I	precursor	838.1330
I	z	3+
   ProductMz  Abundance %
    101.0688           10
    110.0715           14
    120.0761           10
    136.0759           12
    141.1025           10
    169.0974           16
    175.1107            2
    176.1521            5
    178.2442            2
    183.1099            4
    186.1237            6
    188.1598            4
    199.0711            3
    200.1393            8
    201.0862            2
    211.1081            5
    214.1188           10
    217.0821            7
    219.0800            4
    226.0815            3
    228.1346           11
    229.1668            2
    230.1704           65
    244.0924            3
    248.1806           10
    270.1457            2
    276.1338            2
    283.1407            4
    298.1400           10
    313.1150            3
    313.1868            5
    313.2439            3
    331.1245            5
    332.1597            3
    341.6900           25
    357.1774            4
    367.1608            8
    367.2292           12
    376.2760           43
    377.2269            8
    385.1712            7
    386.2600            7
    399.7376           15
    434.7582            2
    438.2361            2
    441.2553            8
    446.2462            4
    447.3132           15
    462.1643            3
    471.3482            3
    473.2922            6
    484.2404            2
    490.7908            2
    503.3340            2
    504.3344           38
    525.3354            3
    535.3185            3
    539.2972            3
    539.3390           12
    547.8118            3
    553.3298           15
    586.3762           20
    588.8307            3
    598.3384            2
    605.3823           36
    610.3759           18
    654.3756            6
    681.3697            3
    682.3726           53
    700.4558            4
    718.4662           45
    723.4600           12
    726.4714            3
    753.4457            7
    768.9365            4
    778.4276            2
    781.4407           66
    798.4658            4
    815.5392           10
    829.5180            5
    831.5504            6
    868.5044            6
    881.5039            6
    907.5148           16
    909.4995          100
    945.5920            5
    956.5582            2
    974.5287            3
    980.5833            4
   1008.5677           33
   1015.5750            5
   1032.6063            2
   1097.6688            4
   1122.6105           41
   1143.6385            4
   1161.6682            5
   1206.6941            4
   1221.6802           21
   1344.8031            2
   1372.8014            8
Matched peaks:
ion	m/z
y1	376.28
y2	539.34
y3	610.38
y4	723.46
y9	1206.69
b2	471.35
b3	586.38
b6	868.50
b6^2	434.76
b7	1015.58
b8	1143.64
Imm-Y	136.08
intact tag	230.17
First choice: LK(+229.16)DPANFQYPAESVLAYK(+229.16)
Confidence: highly likely
Other contenders: none in contention
Modifications: a TMT 6/10/11-plex tag on K2 and a TMT 6/10/11-plex tag on K18
Chemical formula: C112[13C]8H184N24[15N]2O32
Monoisotopic mass: 2511.3779 Da
Precursor error: -0.3 ppm
Intensity explained: 19%
Taxon: Homo sapiens
Residues whose order the peaks leave open: L1-K2, P4-N6, P10-V14

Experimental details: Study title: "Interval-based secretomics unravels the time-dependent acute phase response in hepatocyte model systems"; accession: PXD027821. Sampled organism(s): Homo sapiens. Enzyme used for proteolysis: trypsin. The instrument used was Q Exactive.